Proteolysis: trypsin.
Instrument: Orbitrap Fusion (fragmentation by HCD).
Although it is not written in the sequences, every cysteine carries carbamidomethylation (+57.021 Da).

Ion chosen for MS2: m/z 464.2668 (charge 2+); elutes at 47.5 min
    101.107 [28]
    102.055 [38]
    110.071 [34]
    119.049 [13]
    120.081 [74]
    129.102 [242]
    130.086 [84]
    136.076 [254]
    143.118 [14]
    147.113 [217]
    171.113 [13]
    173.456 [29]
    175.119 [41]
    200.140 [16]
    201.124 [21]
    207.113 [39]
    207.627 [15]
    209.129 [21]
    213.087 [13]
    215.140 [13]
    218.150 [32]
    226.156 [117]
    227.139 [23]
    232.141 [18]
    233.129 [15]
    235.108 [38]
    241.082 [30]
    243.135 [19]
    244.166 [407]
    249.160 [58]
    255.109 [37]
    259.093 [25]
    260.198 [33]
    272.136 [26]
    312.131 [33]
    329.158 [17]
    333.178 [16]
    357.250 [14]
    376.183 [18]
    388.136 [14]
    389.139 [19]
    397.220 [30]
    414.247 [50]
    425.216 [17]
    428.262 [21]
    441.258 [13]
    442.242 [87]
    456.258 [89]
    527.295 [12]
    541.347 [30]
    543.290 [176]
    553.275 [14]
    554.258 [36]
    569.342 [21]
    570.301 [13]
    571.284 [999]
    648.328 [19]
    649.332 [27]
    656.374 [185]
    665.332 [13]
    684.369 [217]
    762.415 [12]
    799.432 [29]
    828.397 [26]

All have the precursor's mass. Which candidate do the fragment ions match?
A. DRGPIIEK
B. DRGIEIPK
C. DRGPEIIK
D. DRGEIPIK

Choice B, DRGIEIPK. b and y ion matches: 3 for A, 8 for B, 4 for C and 6 for D.

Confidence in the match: secure
Peak annotations: imm(K) 101.107, imm(E) 102.055, y1-H2O 129.102, y1-NH3 130.086, internal-GI-CO 143.118, y1 147.113, internal-GI 171.113, internal-IE-CO 215.140, y2-H2O 226.156, y2-NH3 227.139, internal-IE 243.135, y2 244.166, b2-NH3 255.109, b2 272.136, b3-NH3 312.131, b3 329.158, y3 357.250, a4 414.247, b4-NH3 425.216, b4 442.242, internal-RGIE 456.258, a5 543.290, b5-H2O 553.275, b5-NH3 554.258, b5 571.284, a6 656.374, b6 684.369